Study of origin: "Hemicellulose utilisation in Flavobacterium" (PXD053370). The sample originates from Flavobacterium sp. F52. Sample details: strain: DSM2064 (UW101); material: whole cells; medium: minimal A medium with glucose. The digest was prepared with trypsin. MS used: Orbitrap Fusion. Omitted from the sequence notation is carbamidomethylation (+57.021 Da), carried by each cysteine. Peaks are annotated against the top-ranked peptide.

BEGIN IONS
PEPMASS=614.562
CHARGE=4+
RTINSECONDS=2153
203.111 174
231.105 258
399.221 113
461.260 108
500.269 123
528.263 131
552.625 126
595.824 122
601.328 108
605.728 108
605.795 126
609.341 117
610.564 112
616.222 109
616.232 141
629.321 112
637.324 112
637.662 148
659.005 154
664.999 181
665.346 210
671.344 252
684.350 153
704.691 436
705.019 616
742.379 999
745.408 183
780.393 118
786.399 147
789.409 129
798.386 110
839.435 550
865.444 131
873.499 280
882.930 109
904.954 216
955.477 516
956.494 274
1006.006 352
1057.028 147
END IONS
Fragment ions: y6 at 745.408, y7 +K at 873.499, y10(2+) +SVM at 595.824, y14(2+) at 839.435, y15(2+) +M at 904.954, y16(2+) +T at 955.477, y16(3+) at 637.324, y17(2+) +T at 1006.006, y18(3+) +T at 704.691, y19(3+) +L at 742.379, y4-NH3 at 500.269, y13-NH3(2+) at 780.393, b5-H2O at 528.263, b6-H2O at 629.321, y16(3+) iso1 at 637.662, y18(3+) iso1 at 705.019
Leading candidate: TELTTTMTEKESVMKDLQELK
Reliability: high, 90%
Modifications: none
Calculated mass: 2454.2233 Da
Bond coverage: 9 of 20
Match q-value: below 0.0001
Precursor neutral mass: 2454.219 Da
Order taken from the database: T1-E2, T8-E11, S12-M14, D16-K21